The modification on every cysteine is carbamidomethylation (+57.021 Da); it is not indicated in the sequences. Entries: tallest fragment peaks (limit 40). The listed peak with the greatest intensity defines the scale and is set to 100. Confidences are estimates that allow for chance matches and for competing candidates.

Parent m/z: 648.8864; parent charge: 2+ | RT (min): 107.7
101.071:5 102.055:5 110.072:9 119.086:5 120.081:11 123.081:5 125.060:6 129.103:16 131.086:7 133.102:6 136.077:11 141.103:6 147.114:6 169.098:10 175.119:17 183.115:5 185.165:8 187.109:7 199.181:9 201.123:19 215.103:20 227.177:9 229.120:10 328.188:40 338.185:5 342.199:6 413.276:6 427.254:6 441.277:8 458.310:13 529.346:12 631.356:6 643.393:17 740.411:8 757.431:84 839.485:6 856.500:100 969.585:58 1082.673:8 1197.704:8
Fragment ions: 175.119 (y1 +R), 458.310 (y4 +GIL), 529.346 (y5 +A), 643.393 (y6 +N), 757.431 (y7 +N), 856.500 (y8 +V), 969.585 (y9 +L), 1082.673 (y10 +I), 1197.704 (y11 +D), 215.103 (b2 +VD), 328.188 (b3 +I), 441.277 (b4 +L), 740.411 (y7-NH3), 839.485 (y8-NH3), 187.109 (a2), 413.276 (a4), 199.181 (internal-IL-CO), 201.123 (internal-DI-CO), 227.177 (internal-IL), 229.120 (internal-DI)
Candidate: VDILVNNAGILR, 0.99
Chemical formula: C57H101N17O17 | Monoisotopic mass: 1295.7561 Da | Precursor error: +1.6 ppm | Share of listed intensity explained: 76% | Cleavages seen: 9 of 11 | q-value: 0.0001 | Protein match: Peroxisomal hydratase-dehydrogenase-epimerase (FOX2, Q02207) | Location: 398-409 | Neutral mass: 1295.758 Da

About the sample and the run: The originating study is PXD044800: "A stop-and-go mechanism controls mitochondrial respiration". Organism of origin: Saccharomyces cerevisiae. Recorded for this sample: material: mitochondria. Cleavage enzyme: trypsin. Mass spectrometer used: Orbitrap Exploris 480.